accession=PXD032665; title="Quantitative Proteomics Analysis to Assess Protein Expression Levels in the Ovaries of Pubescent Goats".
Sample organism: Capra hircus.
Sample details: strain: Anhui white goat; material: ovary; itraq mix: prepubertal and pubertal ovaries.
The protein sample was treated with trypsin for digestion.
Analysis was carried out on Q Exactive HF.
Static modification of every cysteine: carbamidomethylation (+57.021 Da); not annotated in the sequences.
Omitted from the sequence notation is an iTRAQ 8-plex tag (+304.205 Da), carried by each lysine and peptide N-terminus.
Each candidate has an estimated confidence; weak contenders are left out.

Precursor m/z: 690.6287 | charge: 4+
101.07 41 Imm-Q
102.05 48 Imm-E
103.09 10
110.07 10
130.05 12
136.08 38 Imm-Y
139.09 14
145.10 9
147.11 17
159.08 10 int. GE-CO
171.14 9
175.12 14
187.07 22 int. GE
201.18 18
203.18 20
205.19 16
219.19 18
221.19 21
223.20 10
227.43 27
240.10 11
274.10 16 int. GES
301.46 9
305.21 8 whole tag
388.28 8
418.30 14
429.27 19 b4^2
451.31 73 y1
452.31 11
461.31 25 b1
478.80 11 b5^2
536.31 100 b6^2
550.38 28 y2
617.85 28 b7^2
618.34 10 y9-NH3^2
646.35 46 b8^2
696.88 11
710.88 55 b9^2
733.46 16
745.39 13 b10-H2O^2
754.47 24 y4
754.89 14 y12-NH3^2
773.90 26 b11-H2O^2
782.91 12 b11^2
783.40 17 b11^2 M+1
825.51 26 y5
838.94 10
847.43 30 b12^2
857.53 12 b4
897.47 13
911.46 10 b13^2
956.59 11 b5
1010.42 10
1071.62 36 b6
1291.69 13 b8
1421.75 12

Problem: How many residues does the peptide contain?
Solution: Number of residues: 19.

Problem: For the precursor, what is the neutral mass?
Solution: 2758.486 Da, obtained as 4 × (m/z − 1.00728).

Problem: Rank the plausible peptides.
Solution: RPWLVDYGESGEQIAGFVK
Confidence: 99%